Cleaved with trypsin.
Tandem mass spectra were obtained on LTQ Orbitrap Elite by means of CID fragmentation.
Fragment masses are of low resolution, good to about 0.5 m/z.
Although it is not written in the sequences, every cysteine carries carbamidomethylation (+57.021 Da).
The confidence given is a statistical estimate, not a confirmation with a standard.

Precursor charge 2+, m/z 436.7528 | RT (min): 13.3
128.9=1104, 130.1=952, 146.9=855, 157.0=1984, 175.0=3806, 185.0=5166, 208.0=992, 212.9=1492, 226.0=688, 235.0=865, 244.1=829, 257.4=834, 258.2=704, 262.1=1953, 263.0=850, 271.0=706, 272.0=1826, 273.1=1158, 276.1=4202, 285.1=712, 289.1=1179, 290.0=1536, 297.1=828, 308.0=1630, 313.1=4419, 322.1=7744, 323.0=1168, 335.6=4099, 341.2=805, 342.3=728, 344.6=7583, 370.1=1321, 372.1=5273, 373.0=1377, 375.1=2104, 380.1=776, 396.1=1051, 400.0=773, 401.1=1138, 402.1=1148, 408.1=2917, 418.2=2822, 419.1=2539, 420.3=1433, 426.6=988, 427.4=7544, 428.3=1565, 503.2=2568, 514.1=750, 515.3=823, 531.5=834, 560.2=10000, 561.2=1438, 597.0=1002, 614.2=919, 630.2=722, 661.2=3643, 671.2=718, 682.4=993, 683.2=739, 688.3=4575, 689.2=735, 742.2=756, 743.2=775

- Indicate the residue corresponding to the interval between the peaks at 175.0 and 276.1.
  The match is threonine (T): gap 101.1, residue mass 101.0.

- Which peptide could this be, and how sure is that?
  LAQGGAVTR
Reliability: 99%

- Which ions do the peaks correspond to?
  157.0 = y1-H2O or a2, 175.0 = y1, 185.0 = b2, 276.1 = y2, 285.1 = a3, 313.1 = b3, 344.6 = y7++, 370.1 = b4, 375.1 = y3, 380.1 = y8++, 427.4 = parent-H2O++, 503.2 = y5, 560.2 = y6, 561.2 = y6 13C, 671.2 = y7-NH3, 688.3 = y7, 689.2 = y7 13C, 742.2 = y8-NH3

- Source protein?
  5'-3' exoribonuclease Rnm (rnm, P77766), residues 133 to 141.